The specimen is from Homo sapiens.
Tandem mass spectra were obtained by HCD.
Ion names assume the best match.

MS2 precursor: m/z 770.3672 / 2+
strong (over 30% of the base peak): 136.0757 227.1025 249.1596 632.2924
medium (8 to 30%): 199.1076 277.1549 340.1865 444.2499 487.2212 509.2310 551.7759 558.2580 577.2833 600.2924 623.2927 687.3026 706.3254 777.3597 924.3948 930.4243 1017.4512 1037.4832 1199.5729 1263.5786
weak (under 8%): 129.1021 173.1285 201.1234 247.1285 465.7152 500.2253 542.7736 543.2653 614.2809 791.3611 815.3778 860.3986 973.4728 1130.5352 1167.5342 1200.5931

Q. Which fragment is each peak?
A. 136.0757 imm(Y); 173.1285 int. SL-CO; 199.1076 int. PE-CO; 201.1234 int. SL; 227.1025 int. PE; 247.1285 y2; 249.1596 a2; 277.1549 b2; 340.1865 int. LPE; 487.2212 int. PELM(ox); 558.2580 int. PELM(ox)A; 577.2833 y5; 600.2924 y11-CH4SO 2+; 623.2927 y11-H2O 2+; 632.2924 y11 2+; 687.3026 int. PELM(ox)AE; 706.3254 y6; 777.3597 y7; 860.3986 y8-CH4SO; 924.3948 y8; 1037.4832 y9; 1199.5729 y11-CH4SO; 1263.5786 y11

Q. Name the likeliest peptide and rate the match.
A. {"YLPELM(ox)AEKDSLD": "99%"}

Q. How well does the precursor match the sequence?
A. Calc. m/z 770.3660, error +1.6 ppm.

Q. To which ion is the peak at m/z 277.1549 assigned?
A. It is b2 at m/z 277.1549: the first 2 residues (YL), charge 1+.

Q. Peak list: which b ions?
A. b2.